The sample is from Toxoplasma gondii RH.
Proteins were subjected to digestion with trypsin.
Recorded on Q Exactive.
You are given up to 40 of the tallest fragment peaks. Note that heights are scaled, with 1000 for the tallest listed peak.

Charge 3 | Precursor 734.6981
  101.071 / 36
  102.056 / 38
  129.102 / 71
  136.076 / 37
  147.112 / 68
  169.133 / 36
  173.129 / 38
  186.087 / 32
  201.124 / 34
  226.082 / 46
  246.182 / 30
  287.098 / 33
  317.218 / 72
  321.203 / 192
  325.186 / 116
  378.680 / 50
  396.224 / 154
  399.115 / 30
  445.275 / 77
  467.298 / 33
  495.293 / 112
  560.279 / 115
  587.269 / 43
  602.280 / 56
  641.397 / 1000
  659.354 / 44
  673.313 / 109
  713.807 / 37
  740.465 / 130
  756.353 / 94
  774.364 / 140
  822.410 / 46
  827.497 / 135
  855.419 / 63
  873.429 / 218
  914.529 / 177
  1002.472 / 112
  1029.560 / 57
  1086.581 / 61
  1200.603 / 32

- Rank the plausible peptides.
  KDETQATVENGDSSVPVQAVK
Confidence in the match: 0.99
Not ruled out: n/a

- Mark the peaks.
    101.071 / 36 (immonium Q)
  102.056 / 38 (immonium E)
  129.102 / 71 (y1-H2O)
  136.076 / 37 (?)
  147.112 / 68 (y1)
  169.133 / 36 (?)
  173.129 / 38 (internal TV-CO)
  186.087 / 32 (?)
  201.124 / 34 (internal TV)
  226.082 / 46 (?)
  246.182 / 30 (y2)
  287.098 / 33 (internal NGD)
  317.218 / 72 (y3)
  321.203 / 192 (y6++)
  325.186 / 116 (internal PVQ)
  378.680 / 50 (b7-H2O++)
  396.224 / 154 (internal PVQA)
  399.115 / 30 (?)
  445.275 / 77 (y4)
  467.298 / 33 (?)
  495.293 / 112 (internal PVQAV)
  560.279 / 115 (?)
  587.269 / 43 (b11++)
  602.280 / 56 (b5)
  641.397 / 1000 (y6)
  659.354 / 44 (?)
  673.313 / 109 (b6)
  713.807 / 37 (?)
  740.465 / 130 (y7)
  756.353 / 94 (b7-H2O)
  774.364 / 140 (b7)
  822.410 / 46 (?)
  827.497 / 135 (y8)
  855.419 / 63 (b8-H2O)
  873.429 / 218 (b8)
  914.529 / 177 (y9)
  1002.472 / 112 (b9)
  1029.560 / 57 (y10)
  1086.581 / 61 (y11)
  1200.603 / 32 (?)

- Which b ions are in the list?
  b5, b6, b7, b8, b9 and b11.

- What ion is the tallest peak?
  m/z 641.397: y6, the last 6 residues (PVQAVK), charge 1+.